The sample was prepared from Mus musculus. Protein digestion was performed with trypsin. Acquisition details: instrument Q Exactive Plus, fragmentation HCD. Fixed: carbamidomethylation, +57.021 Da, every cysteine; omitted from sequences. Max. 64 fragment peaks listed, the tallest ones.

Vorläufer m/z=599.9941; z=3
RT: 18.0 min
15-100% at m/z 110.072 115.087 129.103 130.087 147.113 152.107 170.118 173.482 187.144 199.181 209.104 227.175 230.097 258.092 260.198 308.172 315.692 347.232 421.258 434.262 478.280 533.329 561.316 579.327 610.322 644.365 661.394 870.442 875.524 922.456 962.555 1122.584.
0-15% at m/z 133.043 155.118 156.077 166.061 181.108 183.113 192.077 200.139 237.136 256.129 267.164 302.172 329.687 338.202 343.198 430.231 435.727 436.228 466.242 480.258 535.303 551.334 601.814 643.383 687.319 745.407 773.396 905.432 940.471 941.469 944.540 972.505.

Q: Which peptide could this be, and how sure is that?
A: AHVIGTPCSK(+86.04)QVSSLK, probability 0.90

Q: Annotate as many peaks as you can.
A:
b2: 209.104
b6: 579.327
b3: 308.172
y4: 434.262
y8: 962.555
y5: 533.329
b6-H2O: 561.316
y1: 147.113
y6: 661.394
y7: 875.524
y3: 347.232
y1-H2O: 129.103
b5: 478.280
y1-NH3: 130.087
y10^2: 610.322
y6-NH3: 644.365
y2: 260.198
b4: 421.258
y9: 1122.584
Imm-H: 110.072
int PC: 258.092
int PC-CO: 230.097
int SK(+86.04): 302.172
a6: 551.334
y6-H2O: 643.383
int K(+86.04)Q: 343.198
y8-H2O: 944.540
Imm-C(cam): 133.043
int SK(+86.04)Q: 430.231
int PCSK(+86.04)Q: 687.319
int HV: 237.136
y10-NH3^2: 601.814
a2: 181.108
int GTP: 256.129
b7-H2O^2: 329.687
b9-H2O: 905.432

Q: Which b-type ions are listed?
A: b2, b3, b4, b5 and b6.

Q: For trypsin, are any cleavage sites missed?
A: No site was missed.

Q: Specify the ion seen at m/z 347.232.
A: m/z 347.232 is identified as y3, representing the last 3 residues (SLK), charge 1+.